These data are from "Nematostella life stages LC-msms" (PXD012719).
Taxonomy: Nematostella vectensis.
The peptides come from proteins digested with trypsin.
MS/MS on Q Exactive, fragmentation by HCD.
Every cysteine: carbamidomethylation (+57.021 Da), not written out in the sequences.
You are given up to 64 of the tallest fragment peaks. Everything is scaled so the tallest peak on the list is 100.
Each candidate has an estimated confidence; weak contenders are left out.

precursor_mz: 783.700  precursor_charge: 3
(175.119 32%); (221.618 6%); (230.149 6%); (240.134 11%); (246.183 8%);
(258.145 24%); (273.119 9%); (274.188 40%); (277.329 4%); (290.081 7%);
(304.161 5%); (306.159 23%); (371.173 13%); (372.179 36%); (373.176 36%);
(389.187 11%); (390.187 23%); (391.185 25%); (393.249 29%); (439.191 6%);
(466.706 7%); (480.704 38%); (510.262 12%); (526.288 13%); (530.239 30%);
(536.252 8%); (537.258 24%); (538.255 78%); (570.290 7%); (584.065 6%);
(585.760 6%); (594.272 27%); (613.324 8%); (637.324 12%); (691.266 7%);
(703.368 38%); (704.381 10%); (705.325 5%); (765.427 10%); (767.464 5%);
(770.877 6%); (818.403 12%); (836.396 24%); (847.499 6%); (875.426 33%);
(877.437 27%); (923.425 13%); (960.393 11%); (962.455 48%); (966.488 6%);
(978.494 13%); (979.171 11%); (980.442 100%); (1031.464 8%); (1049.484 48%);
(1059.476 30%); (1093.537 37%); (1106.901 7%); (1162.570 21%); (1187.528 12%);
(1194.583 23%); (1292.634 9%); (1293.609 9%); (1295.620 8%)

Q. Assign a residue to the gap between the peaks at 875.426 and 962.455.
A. The separation is 87.029, consistent with serine (S) at residue mass 87.032.

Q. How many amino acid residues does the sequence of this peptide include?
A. 21 residues.

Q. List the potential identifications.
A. CENMRPTAVQLSSGDGTLQER (99%)

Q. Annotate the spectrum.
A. y1 = 175.119 | y2 = 304.161 | y6 = 703.368 | y7 = 818.403 | y8 = 875.426 | y9 = 962.455 | y10 = 1049.484 | y11 = 1162.570 | b2 = 290.081 | b5 = 691.266 | b8 = 960.393 | b8²⁺ = 480.704 | b9 = 1059.476 | b9²⁺ = 530.239 | b10 = 1187.528 | b10²⁺ = 594.272 | y10-H2O = 1031.464 | b10-NH3²⁺ = 585.760

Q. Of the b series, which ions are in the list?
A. b2, b5, b8, b9 and b10.

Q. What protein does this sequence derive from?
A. Inositol 2-dehydrogenase (NEMVEDRAFT_v1g169715, A7SEM4), residues 258 to 278.

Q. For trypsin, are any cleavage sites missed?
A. Zero missed sites.